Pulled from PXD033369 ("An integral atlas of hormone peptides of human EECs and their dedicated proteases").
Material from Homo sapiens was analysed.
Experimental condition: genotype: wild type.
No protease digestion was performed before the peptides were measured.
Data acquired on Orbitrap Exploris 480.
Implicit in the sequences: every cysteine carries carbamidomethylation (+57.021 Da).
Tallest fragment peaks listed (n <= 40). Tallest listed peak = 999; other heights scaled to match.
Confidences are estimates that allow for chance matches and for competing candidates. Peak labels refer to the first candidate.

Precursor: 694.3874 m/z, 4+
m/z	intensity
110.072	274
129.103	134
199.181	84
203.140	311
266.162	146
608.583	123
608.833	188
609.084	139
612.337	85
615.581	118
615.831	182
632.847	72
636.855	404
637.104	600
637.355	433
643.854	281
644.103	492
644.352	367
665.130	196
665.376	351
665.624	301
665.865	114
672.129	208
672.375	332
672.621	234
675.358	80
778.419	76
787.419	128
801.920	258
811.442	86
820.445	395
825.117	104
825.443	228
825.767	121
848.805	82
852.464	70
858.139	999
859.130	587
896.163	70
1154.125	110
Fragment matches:
b22 3+ 858.139
b21 3+ 820.445
y2 203.140
Imm-H 110.072
b10-H2O 2+ 608.833
b2 266.162
b20 3+ 787.419
b11 2+ 675.358
Possible peptides: {"HKSEIAHRFKDLGEEHFKGLVLIA": 0.60, "other": 0.40}